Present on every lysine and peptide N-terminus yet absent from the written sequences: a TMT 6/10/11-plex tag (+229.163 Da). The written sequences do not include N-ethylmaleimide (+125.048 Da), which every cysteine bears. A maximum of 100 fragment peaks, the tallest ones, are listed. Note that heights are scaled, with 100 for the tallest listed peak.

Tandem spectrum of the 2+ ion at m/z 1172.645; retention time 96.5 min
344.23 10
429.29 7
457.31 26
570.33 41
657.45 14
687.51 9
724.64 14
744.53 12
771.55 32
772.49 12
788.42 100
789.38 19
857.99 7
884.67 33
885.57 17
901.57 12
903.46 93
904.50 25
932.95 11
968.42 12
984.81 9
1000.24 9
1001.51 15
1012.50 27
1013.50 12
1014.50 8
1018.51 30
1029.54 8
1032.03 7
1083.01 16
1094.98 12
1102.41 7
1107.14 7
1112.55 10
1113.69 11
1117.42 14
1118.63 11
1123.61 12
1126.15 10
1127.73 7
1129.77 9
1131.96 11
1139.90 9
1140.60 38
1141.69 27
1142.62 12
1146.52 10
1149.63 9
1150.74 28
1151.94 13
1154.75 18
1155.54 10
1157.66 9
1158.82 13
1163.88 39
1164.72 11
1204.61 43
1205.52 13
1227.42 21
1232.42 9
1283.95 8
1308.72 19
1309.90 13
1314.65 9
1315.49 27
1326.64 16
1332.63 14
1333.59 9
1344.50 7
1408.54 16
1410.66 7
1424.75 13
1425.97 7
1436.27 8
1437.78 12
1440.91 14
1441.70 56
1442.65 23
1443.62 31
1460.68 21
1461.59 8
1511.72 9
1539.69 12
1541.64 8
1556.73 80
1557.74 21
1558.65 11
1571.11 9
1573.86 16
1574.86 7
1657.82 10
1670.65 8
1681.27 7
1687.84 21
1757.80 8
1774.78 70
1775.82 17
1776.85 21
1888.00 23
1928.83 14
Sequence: NLISNLQQSVDDTSLAIQR 99%
Calculated monoisotopic mass: 2343.2597 Da
Bonds covered: 14 of 18
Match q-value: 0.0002
Taxon: Mus musculus
Observed mass: 2343.275 Da
Matched peaks: 687.51 [y6] | 788.42 [y7] | 903.46 [y8] | 1018.51 [y9] | 1117.42 [y10] | 1204.61 [y11] | 1332.63 [y12] | 1460.68 [y13] | 1573.86 [y14] | 1687.84 [y15] | 1774.78 [y16] | 1888.00 [y17] | 344.23 [b1] | 457.31 [b2] | 570.33 [b3] | 657.45 [b4] | 771.55 [b5] | 884.67 [b6] | 1012.50 [b7] | 1140.60 [b8] | 1326.64 [b10] | 1441.70 [b11] | 1556.73 [b12] | 1657.82 [b13] | 1928.83 [b16] | 1314.65 [y12-H2O] | 1670.65 [y15-NH3] | 1757.80 [y16-NH3] | 1123.61 [b8-NH3] | 1308.72 [b10-H2O] | 1424.75 [b11-NH3] | 1539.69 [b12-NH3] | 429.29 [a2] | 1112.55 [a8] | 1001.51 [y18++ or y9-NH3] | 1163.88 [precursor-H2O++] | 772.49 [b5 13C] | 789.38 [y7 13C] | 885.57 [b6 13C] | 904.50 [y8 13C] | 1013.50 [b7 13C] | 1141.69 [b8 13C] | 1205.52 [y11 13C] | 1309.90 [b10-H2O 13C] | 1333.59 [y12 13C] | 1461.59 [y13 13C] | 1557.74 [b12 13C] | 1574.86 [y14 13C] | 1775.82 [y16 13C]

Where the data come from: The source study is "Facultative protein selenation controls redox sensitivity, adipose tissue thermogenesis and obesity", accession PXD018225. The origin of the sample is Mus musculus. enzyme=trypsin. MS instrument: LTQ Orbitrap Velos | fragmentation: CID. Fragment tolerance: 0.5 m/z.